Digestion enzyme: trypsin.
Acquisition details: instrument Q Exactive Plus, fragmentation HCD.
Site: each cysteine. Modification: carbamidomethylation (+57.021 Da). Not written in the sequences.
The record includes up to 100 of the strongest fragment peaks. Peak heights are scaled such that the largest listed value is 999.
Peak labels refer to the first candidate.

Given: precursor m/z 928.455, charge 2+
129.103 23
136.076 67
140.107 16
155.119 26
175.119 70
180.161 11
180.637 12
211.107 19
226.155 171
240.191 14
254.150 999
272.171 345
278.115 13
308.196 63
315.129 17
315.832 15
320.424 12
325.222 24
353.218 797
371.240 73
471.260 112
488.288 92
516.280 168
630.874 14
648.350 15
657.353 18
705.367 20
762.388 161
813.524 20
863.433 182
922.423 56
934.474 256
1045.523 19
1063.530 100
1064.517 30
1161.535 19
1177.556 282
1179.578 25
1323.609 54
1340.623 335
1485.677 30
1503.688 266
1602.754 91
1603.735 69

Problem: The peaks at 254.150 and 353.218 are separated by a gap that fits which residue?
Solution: The gap equals 99.068 and corresponds to valine (V), which has a residue mass of 99.068.

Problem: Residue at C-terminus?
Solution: Arginine (R).

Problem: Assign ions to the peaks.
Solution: 136.076 [imm. Y], 140.107 [b1], 175.119 [y1], 226.155 [a2], 254.150 [b2], 272.171 [y2], 278.115 [int YN], 315.129 [int NEA], 325.222 [a3], 353.218 [b3], 371.240 [y3], 488.288 [a4], 516.280 [b4], 648.350 [y5], 705.367 [y6], 762.388 [y7], 863.433 [y8], 922.423 [b7], 934.474 [y9], 1177.556 [y11], 1340.623 [y12], 1503.688 [y13], 1602.754 [y14]

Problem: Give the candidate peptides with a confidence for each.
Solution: (+26)-INVYYNEATGGNYVPR (prob. 90%)

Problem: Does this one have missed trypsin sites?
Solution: Zero.